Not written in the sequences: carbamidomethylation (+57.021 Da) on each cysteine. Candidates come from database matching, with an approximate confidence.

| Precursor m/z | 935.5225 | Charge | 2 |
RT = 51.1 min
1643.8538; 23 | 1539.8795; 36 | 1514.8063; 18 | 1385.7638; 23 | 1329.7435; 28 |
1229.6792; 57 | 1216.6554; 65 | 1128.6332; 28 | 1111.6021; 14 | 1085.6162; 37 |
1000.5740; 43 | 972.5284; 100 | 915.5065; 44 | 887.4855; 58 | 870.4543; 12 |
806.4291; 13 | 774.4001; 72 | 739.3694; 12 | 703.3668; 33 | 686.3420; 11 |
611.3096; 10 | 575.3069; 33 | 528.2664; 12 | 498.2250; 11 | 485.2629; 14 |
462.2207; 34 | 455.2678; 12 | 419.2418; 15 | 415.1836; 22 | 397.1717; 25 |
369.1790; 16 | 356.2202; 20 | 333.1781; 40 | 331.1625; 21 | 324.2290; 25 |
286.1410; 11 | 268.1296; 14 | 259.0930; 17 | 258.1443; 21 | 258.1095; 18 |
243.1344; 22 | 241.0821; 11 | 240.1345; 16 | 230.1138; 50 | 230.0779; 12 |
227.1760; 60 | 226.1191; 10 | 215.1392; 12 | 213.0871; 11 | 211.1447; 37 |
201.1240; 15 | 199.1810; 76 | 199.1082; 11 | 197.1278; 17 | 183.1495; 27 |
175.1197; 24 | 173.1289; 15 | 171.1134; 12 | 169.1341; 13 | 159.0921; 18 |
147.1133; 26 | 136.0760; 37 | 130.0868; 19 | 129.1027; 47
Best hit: TQTPIIMIGPGTGLAPFR [confident]
Modifications: none | Theoretical neutral mass: 1869.0182 Da | Precursor mass error: +6.5 ppm | Share of listed intensity explained: 27% | Backbone bonds with an ion: 9 of 17 | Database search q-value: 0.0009 | Source protein: NADPH--hemoprotein reductase (A0A2H4BK51) | Protein positions: 527-544 | Measured neutral mass: 1869.030 Da | Order taken from the database: T1-Q2, P4-I5, P10-A15, P16-F17
Assignments: {"175.1197": "y1+", "213.0871": "b2-NH3+", "230.1138": "b2+", "324.2290": "PII internal", "331.1625": "b3+", "419.2418": "y3+", "455.2678": "PIIM internal", "915.5065": "y9+", "972.5284": "y10+", "1085.6162": "y11+", "1216.6554": "y12+", "1329.7435": "y13+", "1539.8795": "y15+"}

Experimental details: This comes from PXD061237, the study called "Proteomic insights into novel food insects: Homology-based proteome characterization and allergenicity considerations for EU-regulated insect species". Recorded for this sample: material: dried whole insect powder. Protease for the digest: trypsin. Run on Q Exactive HF.